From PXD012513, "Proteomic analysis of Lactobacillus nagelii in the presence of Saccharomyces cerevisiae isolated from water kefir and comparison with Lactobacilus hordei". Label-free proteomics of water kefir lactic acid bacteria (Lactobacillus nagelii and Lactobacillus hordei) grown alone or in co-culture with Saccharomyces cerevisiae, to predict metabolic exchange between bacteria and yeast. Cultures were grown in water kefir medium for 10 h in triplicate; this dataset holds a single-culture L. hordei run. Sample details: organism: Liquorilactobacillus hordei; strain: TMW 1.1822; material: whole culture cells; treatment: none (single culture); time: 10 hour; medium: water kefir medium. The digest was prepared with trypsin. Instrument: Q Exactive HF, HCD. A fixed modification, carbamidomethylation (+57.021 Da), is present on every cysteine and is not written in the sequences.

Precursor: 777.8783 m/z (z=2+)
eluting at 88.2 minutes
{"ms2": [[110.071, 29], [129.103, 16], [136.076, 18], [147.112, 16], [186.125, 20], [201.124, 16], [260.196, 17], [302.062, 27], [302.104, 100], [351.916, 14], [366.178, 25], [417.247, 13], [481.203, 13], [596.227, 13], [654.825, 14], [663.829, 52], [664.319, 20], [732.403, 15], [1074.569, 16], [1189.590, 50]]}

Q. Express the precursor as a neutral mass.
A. 1553.742 Da; that is (m/z − 1.00728) times 2.

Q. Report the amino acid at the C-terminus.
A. Arginine, written R.

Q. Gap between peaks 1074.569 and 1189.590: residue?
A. The interval measures 115.021 and matches aspartate (D), residue mass 115.027.

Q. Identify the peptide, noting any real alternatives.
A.
* DLHDDQVMALIER - 0.99

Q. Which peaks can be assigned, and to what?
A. 417.247 = y3 +IER | 732.403 = y6 +MAL | 1074.569 = y9 +DQV | 1189.590 = y10 +D | 663.829 = y11^2 +H | 366.178 = b3 +DLH | 481.203 = b4 +D | 596.227 = b5 +D | 654.825 = y11-18^2 | 201.124 = a2 | 110.071 = Imm-H

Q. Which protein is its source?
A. Aspartate carbamoyltransferase (pyrB, A0A3Q8CXA6, Liquorilactobacillus hordei), residues 18 to 30.